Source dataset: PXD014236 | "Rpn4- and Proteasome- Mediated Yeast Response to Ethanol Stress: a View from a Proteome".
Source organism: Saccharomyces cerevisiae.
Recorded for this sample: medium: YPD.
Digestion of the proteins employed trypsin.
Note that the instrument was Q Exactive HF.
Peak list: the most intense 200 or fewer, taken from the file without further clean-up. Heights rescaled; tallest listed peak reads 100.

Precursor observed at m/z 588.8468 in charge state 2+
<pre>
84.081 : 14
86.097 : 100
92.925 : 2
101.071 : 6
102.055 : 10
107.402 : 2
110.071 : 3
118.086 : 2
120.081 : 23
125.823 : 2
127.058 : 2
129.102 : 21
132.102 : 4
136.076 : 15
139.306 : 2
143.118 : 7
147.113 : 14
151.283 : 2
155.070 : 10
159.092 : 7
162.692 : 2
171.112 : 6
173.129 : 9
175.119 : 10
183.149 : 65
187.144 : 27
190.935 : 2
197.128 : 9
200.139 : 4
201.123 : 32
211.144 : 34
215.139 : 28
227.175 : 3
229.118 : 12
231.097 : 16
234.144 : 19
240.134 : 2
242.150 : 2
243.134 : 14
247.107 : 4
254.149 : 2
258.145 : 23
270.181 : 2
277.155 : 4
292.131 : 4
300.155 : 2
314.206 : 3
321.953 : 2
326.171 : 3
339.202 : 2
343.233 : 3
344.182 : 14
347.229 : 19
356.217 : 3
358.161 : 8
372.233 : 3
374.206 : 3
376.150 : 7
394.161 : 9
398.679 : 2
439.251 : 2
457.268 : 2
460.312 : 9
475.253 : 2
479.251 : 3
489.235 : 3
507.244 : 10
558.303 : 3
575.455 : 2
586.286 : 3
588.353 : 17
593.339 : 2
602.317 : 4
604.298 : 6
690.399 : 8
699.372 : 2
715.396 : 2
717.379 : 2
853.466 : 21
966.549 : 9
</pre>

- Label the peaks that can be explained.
  - imm(L/I), 86.097
- a_2+, 183.149
- b_2+, 211.144
- int(LS), 201.123
- int(EI-CO), 215.139
- y_1-H2O+, 129.102
- y_7+, 853.466
- y_2+, 234.144
- y_3+, 347.229
- int(TE), 231.097
- imm(Y), 136.076
- y_1+, 147.113
- int(TEI), 344.182
- imm(K-NH3), 84.081
- int(EI), 243.134
- int(LYTE), 507.244
- imm(E), 102.055
- y_8+, 966.549
- int(LS-CO), 173.129
- int(YTE), 394.161
- y_4+, 460.312
- y_6+, 690.399
- int(YTE-H2O), 376.150
- int(PLYTE), 604.298
- int(LY), 277.155
- int(PLY), 374.206
- int(ILS), 314.206
- int(TEI-H2O), 326.171
- int(IL), 227.175
- int(EIL), 356.217
- int(TEIL), 457.268
- b_6+, 717.379
- b_6-H2O+, 699.372
- int(PLYT), 475.253

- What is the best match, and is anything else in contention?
  LPLYTEILSK - high

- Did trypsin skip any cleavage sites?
  No missed cleavages.

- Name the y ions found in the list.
  y1, y2, y3, y4, y6, y7 and y8.

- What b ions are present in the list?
  b2 and b6.